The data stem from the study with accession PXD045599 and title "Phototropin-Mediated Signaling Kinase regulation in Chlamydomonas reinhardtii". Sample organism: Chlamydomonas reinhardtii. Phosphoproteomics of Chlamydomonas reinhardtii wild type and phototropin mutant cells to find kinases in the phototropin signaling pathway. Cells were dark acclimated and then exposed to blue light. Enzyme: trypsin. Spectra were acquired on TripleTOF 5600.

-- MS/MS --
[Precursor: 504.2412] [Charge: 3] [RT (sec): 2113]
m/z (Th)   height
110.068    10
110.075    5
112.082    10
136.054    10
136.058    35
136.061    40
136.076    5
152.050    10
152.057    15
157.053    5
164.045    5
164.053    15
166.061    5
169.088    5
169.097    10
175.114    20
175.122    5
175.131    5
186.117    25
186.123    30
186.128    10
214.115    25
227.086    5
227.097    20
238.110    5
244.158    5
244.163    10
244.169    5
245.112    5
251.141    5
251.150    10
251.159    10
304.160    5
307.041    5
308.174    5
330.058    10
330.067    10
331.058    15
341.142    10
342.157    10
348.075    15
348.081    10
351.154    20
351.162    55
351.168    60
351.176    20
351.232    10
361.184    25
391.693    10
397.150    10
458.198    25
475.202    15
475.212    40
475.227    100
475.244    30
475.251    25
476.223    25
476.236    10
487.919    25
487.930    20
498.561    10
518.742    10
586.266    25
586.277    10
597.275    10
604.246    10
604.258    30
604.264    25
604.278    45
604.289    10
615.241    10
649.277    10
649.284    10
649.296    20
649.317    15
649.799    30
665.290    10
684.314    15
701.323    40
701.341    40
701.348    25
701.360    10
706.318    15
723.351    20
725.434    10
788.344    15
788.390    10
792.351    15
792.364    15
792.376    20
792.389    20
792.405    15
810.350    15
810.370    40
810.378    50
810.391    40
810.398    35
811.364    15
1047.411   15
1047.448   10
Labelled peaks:
175.122 → y1 +R
304.160 → y2 +E
361.184 → y3 +G
475.227 → y4 +N
604.264 → y5 +E
701.323 → y6 +P
351.162 → y6^2
788.344 → y7 +S
1047.448 → y10 +GSD
649.296 → y12^2 +IH
214.115 → b2 +NV
723.351 → b7
810.370 → b8 +S
518.742 → b10^2 +PE
458.198 → y4-NH3
586.266 → y5-H2O
342.157 → y6-H2O^2
706.318 → b7-NH3
792.364 → b8-H2O
186.123 → a2
498.561 → p-NH3^3
308.174 → int(IHG)
397.150 → int(HGSD)
649.799 → y12^2 iso1
Rank 1: NVIHGSDSPENGER
Confidence: almost certain, 99%
Formula: C60H95N21O25
Theoretical neutral mass: 1509.6808 Da
Error: +13.9 ppm
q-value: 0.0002
Protein match: Nucleoside diphosphate kinase (CHLRE_07g325734v5, A0A2K3DJF1)
Location: 126-139